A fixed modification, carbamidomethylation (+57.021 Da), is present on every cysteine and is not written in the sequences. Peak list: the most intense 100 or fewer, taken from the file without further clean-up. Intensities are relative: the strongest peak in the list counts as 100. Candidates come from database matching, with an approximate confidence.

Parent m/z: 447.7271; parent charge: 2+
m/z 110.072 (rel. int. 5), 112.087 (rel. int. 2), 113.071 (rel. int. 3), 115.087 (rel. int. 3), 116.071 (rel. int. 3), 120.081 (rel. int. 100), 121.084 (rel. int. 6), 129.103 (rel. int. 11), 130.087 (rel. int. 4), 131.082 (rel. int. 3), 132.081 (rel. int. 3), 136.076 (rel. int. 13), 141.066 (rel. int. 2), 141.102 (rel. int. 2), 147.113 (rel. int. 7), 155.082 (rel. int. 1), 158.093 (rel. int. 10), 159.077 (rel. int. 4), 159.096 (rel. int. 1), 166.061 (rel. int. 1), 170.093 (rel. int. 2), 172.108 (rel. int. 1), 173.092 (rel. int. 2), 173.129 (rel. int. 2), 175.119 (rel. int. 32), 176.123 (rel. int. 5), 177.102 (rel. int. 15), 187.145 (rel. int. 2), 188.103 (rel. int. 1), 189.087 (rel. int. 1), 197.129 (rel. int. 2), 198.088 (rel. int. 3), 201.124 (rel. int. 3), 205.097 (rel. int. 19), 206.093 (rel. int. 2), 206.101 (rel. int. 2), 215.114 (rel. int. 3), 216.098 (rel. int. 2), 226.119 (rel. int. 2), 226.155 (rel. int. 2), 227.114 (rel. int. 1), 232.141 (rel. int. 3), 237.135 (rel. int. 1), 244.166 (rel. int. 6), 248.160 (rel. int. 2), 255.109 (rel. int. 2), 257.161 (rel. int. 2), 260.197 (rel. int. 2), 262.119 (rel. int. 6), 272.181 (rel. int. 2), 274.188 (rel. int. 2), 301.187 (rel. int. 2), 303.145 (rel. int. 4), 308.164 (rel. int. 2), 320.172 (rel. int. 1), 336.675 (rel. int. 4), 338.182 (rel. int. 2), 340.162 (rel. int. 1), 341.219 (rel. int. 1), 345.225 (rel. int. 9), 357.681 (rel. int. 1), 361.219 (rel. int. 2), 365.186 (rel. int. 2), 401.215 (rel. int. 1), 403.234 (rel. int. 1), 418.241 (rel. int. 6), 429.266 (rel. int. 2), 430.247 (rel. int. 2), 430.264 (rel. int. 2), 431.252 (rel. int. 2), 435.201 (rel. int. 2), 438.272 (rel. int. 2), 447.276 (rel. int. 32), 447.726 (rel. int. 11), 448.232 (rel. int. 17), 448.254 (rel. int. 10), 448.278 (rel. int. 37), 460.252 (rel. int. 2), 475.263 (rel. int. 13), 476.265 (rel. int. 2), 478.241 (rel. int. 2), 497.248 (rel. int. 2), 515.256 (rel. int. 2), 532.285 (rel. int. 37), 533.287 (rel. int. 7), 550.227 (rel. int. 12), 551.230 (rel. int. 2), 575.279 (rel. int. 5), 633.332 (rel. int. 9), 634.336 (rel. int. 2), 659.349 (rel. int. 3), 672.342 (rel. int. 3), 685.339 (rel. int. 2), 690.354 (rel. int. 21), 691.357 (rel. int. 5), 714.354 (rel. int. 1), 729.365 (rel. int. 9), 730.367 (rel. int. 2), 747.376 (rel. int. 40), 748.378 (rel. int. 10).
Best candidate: FGGTGGGSVR, firm, 99%
Chemical formula: C37H59N13O13; Monoisotopic mass: 893.4355 Da; Error: +4.6 ppm; Intensity explained: 61%; Backbone bonds with an ion: 9 of 9; Protein: Keratin, type I cytoskeletal 19 (Krt19, P19001); Protein positions: 15-24; Protein's organism: Mus musculus; Measured neutral mass: 893.440 Da; Termini: one end was not made by the enzyme
Identified fragments: 175.119 is y1+ +R, 274.188 is y2+ +V, 361.219 is y3+ +S, 418.241 is y4+ +G, 475.263 is y5+ +G, 532.285 is y6+ +G, 633.332 is y7+ +T, 690.354 is y8+ +G, 747.376 is y9+ +G, 205.097 is b2+ +FG, 262.119 is b3+ +G, 158.093 is y1-NH3+, 257.161 is y2-NH3+, 401.215 is y4-NH3+, 515.256 is y6-NH3+, 308.164 is y7-H2O++, 672.342 is y8-H2O+, 336.675 is y8-H2O++, 729.365 is y9-H2O+, 365.186 is y9-H2O++, 177.102 is a2+, 447.726 is p++, 131.082 is GT-CO internal, 141.066 is GT-H2O internal, 159.077 is GT internal, 198.088 is GGT-H2O internal, 216.098 is GGT internal, 112.087 is imm. R-NH3, 120.081 is imm. F, 121.084 is imm. F isotope, 159.096 is y1-NH3+ isotope, 176.123 is y1+ isotope, 206.101 is b2+ isotope, 476.265 is y5+ isotope, 533.287 is y6+ isotope, 634.336 is y7+ isotope, 691.357 is y8+ isotope, 730.367 is y9-H2O+ isotope, 748.378 is y9+ isotope

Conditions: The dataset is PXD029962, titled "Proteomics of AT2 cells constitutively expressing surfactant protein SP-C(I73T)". Sample source (organism): Mus musculus. Protease: trypsin. Setup: Q Exactive HF, HCD.